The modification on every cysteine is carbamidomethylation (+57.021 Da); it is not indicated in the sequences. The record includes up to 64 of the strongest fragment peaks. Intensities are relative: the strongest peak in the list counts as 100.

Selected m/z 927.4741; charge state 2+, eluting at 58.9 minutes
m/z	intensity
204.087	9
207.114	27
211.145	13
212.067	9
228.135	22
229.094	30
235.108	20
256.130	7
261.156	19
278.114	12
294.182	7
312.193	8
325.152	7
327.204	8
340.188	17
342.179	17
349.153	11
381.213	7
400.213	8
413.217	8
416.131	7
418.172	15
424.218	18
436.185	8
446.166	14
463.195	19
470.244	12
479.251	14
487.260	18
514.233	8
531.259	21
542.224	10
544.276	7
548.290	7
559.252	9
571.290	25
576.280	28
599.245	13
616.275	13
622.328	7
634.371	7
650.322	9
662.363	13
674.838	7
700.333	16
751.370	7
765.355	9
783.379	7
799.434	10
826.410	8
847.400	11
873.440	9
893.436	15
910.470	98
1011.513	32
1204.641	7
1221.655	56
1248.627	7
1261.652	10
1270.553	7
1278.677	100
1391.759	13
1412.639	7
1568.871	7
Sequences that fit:
1) AYNNLGPLTPLEFYNK (confident, 99%)
Modified residues: none
Formula: C87H128N20O25
Calculated mass: 1852.9359 Da
Backbone bonds with an ion: 11 of 15
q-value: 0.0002
From protein: Bleomycin hydrolase (LOC113515110, A0ABM3ML01)
Protein's organism: Galleria mellonella
Observed mass: 1852.934 Da
Matched peaks:
207.114 → a2
211.145 → int PL
228.135 → int NL
229.094 → int NN
235.108 → b2
261.156 → y2
278.114 → int YN
294.182 → int PLT-H2O
312.193 → int PLT
340.188 → int PLE
342.179 → int NNL
349.153 → b3
424.218 → y3
446.166 → b4-NH3
463.195 → b4
487.260 → int PLEF
559.252 → b5-NH3
571.290 → y4
576.280 → b5
616.275 → b6-NH3
650.322 → int PLEFY
700.333 → y5
826.410 → b8-NH3
893.436 → y7-NH3
910.470 → y7
1011.513 → y8
1204.641 → y10-NH3
1221.655 → y10
1261.652 → y11-NH3
1278.677 → y11
1391.759 → y12

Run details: Material from Galleria mellonella was analysed. Saliva diluted in Tris-Cl/NaCl/DTT/glycerol buffer; tryptic peptides separated on Easy-nLC 1000 with PepMap C18 (15 cm), 60 min gradient; Q Exactive HF, data-dependent top-15 HCD, positive mode; Sequest/Proteome Discoverer search. The sample: material: saliva; time: larva; medium: beeswax. Protease: trypsin. Acquisition instrument: Q Exactive HF.